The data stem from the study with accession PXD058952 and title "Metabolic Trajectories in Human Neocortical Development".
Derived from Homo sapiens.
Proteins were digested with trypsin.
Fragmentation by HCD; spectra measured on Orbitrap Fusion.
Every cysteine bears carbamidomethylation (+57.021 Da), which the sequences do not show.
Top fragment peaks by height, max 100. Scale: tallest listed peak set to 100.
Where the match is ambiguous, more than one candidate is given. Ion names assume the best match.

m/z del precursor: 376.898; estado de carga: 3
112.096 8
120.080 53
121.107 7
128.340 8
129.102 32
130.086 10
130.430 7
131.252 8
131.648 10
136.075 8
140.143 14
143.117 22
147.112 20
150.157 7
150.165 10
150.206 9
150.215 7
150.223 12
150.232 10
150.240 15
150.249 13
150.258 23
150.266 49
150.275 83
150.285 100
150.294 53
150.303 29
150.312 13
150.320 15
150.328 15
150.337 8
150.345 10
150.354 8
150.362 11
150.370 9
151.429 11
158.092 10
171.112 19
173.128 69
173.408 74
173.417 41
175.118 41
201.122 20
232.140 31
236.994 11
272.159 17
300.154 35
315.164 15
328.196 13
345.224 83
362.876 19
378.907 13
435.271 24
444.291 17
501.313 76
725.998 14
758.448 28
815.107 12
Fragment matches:
  158.092 y1-NH3
  173.128 a2
  175.118 y1
  201.122 b2
  232.140 y2
  272.159 b3
  315.164 AVSG internal
  328.196 y3-NH3
  345.224 y3
  444.291 y4
  501.313 y5
  758.448 y8
Possible identities:
#1 SLAVSGLGVIGR (prob. 99%)
Modified residues: none
Chemical formula: C49H89N15O15
Matched intensity: 30%
Protein: DNA topoisomerase 2-beta (TOP2B, Q02880)
Protein positions: 488-499
Species: Homo sapiens